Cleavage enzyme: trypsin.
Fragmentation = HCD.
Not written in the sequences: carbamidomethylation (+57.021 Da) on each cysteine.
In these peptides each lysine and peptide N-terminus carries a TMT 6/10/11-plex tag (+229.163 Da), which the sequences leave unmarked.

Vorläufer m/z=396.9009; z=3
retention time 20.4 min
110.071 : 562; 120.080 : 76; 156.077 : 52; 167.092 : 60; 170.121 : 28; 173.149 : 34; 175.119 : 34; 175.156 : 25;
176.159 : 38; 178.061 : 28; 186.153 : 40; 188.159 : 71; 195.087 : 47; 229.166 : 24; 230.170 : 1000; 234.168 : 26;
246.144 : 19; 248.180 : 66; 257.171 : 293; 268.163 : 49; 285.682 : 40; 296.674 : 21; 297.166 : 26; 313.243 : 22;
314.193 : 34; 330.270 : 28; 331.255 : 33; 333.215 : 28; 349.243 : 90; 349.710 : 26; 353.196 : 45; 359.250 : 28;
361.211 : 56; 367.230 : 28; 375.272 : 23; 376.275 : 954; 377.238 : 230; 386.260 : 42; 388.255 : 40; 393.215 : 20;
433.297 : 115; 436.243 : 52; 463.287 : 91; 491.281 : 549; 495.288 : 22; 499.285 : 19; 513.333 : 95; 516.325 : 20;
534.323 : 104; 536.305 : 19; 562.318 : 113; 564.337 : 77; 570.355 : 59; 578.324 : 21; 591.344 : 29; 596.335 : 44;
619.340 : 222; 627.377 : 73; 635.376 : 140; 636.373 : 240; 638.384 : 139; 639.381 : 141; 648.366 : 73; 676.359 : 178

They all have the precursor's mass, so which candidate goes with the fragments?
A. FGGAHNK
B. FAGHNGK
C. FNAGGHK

Which one? C, FNAGGHK. Matched b and y ions by option: 7 for A, 3 for B and 13 for C.

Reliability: 99%
Peak assignments: 110.071 imm(H) | 120.080 imm(F) | 167.092 int. GH-CO | 195.087 int. GH | 230.170 tag ion | 257.171 y2++ | 285.682 y3++ | 314.193 y4++ | 349.243 a1+ | 349.710 y5++ | 359.250 y1-NH3+ | 376.275 y1+ | 377.238 b1+ | 463.287 a2+ | 491.281 b2+ | 513.333 y2+ | 534.323 a3+ | 562.318 b3+ | 570.355 y3+ | 591.344 a4+ | 619.340 b4+ | 627.377 y4+ | 648.366 a5+ | 676.359 b5+